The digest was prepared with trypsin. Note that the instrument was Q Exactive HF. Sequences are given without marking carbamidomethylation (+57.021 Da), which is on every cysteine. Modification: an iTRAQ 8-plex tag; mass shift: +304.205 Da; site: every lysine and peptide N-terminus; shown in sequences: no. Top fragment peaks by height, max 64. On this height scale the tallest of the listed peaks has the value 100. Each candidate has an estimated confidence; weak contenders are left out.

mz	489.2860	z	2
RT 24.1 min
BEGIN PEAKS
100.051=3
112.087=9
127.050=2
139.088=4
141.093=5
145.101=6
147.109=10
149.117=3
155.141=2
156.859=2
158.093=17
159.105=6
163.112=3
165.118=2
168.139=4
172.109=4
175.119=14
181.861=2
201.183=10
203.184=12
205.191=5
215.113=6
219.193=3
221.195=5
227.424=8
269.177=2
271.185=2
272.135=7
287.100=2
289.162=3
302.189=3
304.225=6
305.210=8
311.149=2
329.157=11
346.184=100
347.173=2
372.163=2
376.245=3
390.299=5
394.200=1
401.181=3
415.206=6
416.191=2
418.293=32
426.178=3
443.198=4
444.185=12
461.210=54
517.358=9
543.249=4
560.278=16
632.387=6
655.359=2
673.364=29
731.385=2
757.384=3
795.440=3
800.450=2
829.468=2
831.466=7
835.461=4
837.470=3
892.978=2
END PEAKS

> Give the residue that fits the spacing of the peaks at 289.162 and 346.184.
The separation is 57.022, consistent with glycine (G) at residue mass 57.021.

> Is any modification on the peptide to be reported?
None to report.

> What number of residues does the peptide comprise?
Residues: 7.

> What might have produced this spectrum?
#1 LVDGGGR [very strong, 98%]

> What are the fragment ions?
* 346.18 = y(4)
* 461.21 = y(5)
* 418.29 = b(1)
* 158.09 = y(1)-17
* 560.28 = y(6)
* 175.12 = y(1)
* 444.19 = y(5)-17
* 329.16 = y(4)-17
* 112.09 = imm R-17
* 305.21 = tag ion
* 272.14 = y(3)-17
* 632.39 = b(3)
* 215.11 = y(2)-17
* 390.30 = a(1)
* 543.25 = y(6)-17
* 443.20 = y(5)-18
* 289.16 = y(3)
* 287.10 = internal-DGGG

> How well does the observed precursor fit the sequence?
We calculate m/z 489.2877, so the error is -3.5 ppm.

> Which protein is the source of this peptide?
SRCR domain-containing protein (LOC102168248, A0A452EDT6), residues 587 to 593.

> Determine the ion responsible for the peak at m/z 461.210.
The signal at m/z 461.210 corresponds to y(5), namely the last 5 residues (DGGGR), charge 1+.